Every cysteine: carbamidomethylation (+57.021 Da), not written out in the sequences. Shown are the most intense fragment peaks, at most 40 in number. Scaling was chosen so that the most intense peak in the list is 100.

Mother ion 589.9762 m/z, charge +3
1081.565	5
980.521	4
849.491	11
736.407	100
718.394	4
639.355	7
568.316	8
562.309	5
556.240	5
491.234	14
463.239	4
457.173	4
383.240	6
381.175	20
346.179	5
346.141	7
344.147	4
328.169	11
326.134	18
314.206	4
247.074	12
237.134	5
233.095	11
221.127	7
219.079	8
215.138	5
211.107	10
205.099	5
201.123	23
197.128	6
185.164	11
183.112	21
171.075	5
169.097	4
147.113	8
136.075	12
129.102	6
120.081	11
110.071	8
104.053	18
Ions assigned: y1 +K at 147.113; y3 +HV at 383.240; y5 +GQ at 568.316; y6 +A at 639.355; y7 +P at 736.407; y8 +L at 849.491; y9 +M at 980.521; y10 +T at 1081.565; b3 +EVD at 344.147; y1-18 at 129.102; b2-18 at 211.107; b3-18 at 326.134; b4-18 at 457.173; b5-18 at 556.240; a2 at 201.123; PA internal at 169.097; IT-18 internal at 197.128; TM-28 internal at 205.099; IT internal at 215.138; DM-28 internal at 219.079; TM internal at 233.095; HV internal at 237.134; DM internal at 247.074; VIT internal at 314.206; ITM-18 internal at 328.169; VDM internal at 346.141; ITM internal at 346.179; PAGQH internal at 491.234; imm M at 104.053; imm H at 110.071
Top hit: EVDMVITMLPAGQHVK [firm, 99%]
PTMs: none
Theoretical neutral mass: 1766.9059 Da

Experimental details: Cleaved with trypsin. Note that the instrument was Q Exactive. Fragments with a clear isotope pattern were recalculated as singly charged ions.